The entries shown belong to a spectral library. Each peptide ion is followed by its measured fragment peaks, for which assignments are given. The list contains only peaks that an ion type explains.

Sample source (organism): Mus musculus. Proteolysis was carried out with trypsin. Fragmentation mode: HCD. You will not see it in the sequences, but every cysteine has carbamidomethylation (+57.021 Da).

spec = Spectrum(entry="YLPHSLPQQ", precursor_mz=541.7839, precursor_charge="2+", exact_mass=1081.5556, mz=np.array([101.071, 110.071, 129.066, 130.050, 136.075, 147.076, 198.123, 207.124, 226.118, 235.118, 249.159, 257.124, 258.108, 275.136, 277.154, 304.140, 322.150, 355.160, 372.187, 435.234, 483.271, 511.263, 532.286, 570.303, 580.287, 598.296, 660.345, 683.385, 693.370, 711.380, 789.386, 806.414, 918.475, 936.488]), intensity=np.array([17, 21, 2, 64, 100, 83, 8, 12, 48, 58, 88, 14, 13, 2, 13, 15, 16, 39, 45, 37, 2, 10, 2, 2, 11, 14, 12, 7, 30, 20, 6, 12, 2, 3]), ann=["immonium Q", "immonium H", "y1-H2O", "y1-NH3", "immonium Y", "y1", "int PQ-CO", "int PH-CO", "int PQ", "int PH", "a2", "y2-H2O", "y2-NH3", "y2", "b2", "int PHS-H2O", "int PHS", "y3-NH3", "y3", "int LPHS", "a4", "b4", "int PHSLP", "a5", "b5-H2O", "b5", "int PHSLPQ", "a6", "b6-H2O", "b6", "y7-NH3", "y7", "b8-H2O", "b8"])
Confidence: 99%

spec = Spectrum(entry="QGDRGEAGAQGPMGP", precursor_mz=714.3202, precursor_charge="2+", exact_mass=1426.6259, mz=np.array([101.072, 104.053, 116.071, 129.066, 155.081, 172.108, 173.092, 186.088, 200.103, 201.106, 229.101, 257.123, 283.140, 286.122, 304.132, 343.143, 401.186, 414.181, 421.692, 440.193, 457.216, 458.207, 476.716, 477.211, 485.721, 505.227, 505.720, 514.232, 553.752, 554.248, 562.758, 586.263, 619.273, 625.273, 626.250, 628.276, 643.280, 647.783, 648.284, 656.788, 696.305, 697.290, 705.315, 754.314, 771.338, 814.380, 824.362, 825.350, 842.376, 942.439, 952.424, 953.408, 970.434, 999.460, 1009.445, 1010.430, 1027.455, 1227.553, 1238.525, 1255.550, 1295.542, 1312.569]), intensity=np.array([10, 11, 59, 5, 23, 6, 100, 6, 4, 19, 22, 4, 5, 32, 9, 21, 39, 3, 5, 3, 3, 31, 9, 4, 11, 22, 32, 56, 14, 14, 35, 5, 9, 4, 4, 3, 14, 6, 7, 5, 3, 5, 10, 5, 10, 14, 5, 8, 34, 21, 8, 14, 52, 11, 11, 24, 76, 12, 7, 15, 4, 7]), ann=["a1", "immonium M", "y1", "int AG", "y2-H2O", "int AQ-CO", "y2", "b2", "int AQ", "int PM-CO", "int PM", "int GAQ", "int QGP", "y3-H2O", "y3", "int GPMG", "y4", "int QGPM", "b9^2", "b4-NH3", "b4", "y5", "b10-H2O^2", "b10-NH3^2", "b10^2", "b11-H2O^2", "b11-NH3^2", "b5", "b12-H2O^2", "b12-NH3^2", "b12^2", "y6", "b13-H2O^2", "b6-H2O", "b6-NH3", "b13^2", "b6", "b14-H2O^2", "b14-H2O^2 isotope", "b14^2", "b7-H2O", "b7-NH3", "prec-H2O^2", "b8-NH3", "b8", "a9", "b9-H2O", "b9-NH3", "b9", "a10", "b10-H2O", "b10-NH3", "b10", "a11", "b11-H2O", "b11-NH3", "b11", "a13", "b13-NH3", "b13", "b14-NH3", "b14"])
Confidence: 99%

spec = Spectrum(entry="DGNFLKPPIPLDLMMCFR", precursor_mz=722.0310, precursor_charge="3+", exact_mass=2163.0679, mz=np.array([120.081, 173.056, 175.119, 269.088, 287.098, 308.197, 322.187, 326.170, 386.703, 406.171, 426.717, 434.166, 435.229, 436.291, 439.255, 465.192, 482.216, 519.254, 530.224, 547.250, 591.776, 613.258, 633.357, 658.319, 675.346, 744.298, 745.371, 772.398, 857.382, 965.510, 972.408, 982.533, 1085.493, 1182.545]), intensity=np.array([18, 10, 18, 12, 57, 22, 5, 83, 10, 21, 9, 35, 13, 23, 14, 5, 29, 13, 22, 32, 29, 77, 20, 9, 10, 68, 30, 21, 48, 12, 100, 49, 28, 61]), ann=["immonium F", "b2", "y1", "b3-H2O", "b3", "int PPI", "y2", "int PLD", "b7^2", "a4", "b8-NH3^2", "b4", "b8^2", "int LKPP", "int IPLD", "y3-NH3", "y3", "a5", "b5-NH3", "b5", "y9^2", "y4", "int PPIPLD", "b6-NH3", "b6", "y5", "y12^2", "b7", "y6", "b9-NH3", "y7", "b9", "y8", "y9"])
Confidence: 99%